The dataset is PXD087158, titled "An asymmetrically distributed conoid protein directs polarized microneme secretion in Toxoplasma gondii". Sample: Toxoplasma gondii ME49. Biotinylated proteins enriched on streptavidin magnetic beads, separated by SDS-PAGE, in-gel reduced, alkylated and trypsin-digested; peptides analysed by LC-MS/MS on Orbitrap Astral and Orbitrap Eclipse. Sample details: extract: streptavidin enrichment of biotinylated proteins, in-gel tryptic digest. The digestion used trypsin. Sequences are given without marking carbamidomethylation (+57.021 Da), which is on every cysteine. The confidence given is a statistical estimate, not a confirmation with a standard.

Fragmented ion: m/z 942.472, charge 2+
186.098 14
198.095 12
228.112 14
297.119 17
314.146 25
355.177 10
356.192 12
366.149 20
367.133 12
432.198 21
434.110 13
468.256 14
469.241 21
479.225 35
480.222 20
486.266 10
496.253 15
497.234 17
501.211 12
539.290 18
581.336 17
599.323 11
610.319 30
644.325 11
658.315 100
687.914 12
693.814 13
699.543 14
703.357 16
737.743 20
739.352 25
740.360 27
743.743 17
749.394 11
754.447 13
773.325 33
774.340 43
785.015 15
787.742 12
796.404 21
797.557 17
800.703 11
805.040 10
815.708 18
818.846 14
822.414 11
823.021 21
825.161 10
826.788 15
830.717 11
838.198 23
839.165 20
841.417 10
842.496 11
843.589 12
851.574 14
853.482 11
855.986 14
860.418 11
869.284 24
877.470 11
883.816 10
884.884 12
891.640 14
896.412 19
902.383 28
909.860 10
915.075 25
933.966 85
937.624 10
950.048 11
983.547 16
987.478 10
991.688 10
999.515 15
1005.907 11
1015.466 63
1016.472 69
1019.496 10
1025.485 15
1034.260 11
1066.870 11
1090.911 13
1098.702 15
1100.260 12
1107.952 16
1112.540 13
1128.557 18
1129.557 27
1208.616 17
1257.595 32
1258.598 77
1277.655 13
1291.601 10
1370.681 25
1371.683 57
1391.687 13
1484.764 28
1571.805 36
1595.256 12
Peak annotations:
658.32 → y5
902.38 → y7
1015.47 → y8
1128.56 → y9
1257.60 → y10
1370.68 → y11
314.15 → b3
841.42 → y14-17^2
297.12 → b3-17
496.25 → b5-18
497.23 → b5-17
610.32 → b6-17
1208.62 → b11-18
796.40 → b14-17^2
933.97 → prec-17^2
1016.47 → y8 M+1
ID: QGQSLLEILEDPEREQ
Reliability: good, 90%
Not ruled out: -
Modifications: none
Monoisotopic mass: 1882.9272 Da
Share of listed intensity explained: 29%
Bond coverage: 7 of 15
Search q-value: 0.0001
From protein: Biotin-requiring enzyme domain-containing protein (TGME49_269600, S8G9E1)
Protein's organism: Toxoplasma gondii